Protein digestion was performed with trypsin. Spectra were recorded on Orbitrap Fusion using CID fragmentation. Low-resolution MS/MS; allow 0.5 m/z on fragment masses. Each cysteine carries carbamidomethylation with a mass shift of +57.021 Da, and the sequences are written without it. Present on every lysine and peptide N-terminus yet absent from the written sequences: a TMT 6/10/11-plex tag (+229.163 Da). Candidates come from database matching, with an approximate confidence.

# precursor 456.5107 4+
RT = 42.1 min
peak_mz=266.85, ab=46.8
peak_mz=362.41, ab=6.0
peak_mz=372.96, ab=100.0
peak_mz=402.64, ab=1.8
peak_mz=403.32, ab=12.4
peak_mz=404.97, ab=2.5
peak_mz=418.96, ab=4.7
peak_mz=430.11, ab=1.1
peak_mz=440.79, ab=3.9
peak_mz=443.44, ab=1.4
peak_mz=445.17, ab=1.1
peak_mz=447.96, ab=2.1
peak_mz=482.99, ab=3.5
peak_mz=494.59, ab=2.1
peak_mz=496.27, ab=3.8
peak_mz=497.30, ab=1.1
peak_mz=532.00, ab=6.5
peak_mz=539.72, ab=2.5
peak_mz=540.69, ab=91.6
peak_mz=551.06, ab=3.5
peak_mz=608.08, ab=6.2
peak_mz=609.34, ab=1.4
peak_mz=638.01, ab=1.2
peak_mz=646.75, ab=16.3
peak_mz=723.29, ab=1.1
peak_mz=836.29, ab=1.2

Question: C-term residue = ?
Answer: Residue: arginine (R).

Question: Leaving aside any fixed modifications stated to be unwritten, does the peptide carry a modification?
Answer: No, none.

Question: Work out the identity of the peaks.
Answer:
266.85 → y2++
372.96 → y4++
494.59 → y6++
551.06 → y7++
608.08 → y8++
496.27 → b2
362.41 → b4++
418.96 → b5++
540.69 → b7++
646.75 → b9++
497.30 → b2 isotope

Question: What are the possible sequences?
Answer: EHLNIQDPDKR (99%)